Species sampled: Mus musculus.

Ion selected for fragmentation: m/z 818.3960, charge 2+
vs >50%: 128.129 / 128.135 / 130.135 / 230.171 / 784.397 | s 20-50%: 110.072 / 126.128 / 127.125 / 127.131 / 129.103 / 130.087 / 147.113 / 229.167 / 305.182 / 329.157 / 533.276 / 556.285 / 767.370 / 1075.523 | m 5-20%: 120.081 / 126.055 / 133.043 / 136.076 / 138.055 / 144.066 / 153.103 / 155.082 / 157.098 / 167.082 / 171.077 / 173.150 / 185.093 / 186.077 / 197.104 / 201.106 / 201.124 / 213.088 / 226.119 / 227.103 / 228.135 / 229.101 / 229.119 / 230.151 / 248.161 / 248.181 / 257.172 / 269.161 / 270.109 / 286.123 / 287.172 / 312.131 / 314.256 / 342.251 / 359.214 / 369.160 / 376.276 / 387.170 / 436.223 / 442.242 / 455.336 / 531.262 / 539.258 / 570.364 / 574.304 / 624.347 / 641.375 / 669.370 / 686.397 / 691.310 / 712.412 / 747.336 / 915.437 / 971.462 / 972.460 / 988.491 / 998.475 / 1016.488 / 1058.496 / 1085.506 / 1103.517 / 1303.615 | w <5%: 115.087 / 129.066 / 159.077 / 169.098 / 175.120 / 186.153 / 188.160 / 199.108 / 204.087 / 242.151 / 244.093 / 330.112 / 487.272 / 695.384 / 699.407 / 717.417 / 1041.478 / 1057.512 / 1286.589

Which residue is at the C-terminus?
Lysine (K).

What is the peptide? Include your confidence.
RGDLNIN(deam)MTSPMGTK
Match confidence: 0.99

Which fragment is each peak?
784.40,b7
767.37,b7-NH3
329.16,b3
305.18,y3
556.29,b5
129.10,y1-H2O
147.11,y1
1075.52,a10
130.09,y1-NH3
533.28,y5
641.38,a6
1085.51,b10-H2O
915.44,b8
669.37,b6
1103.52,b10
998.48,b9-H2O
312.13,b3-NH3
248.16,y2
539.26,b5-NH3
286.12,internal PMG
988.49,a9
436.22,y4
287.17,y3-H2O
442.24,b4
230.15,y2-H2O
1016.49,b9
197.10,b2-NH3
387.17,internal PMGT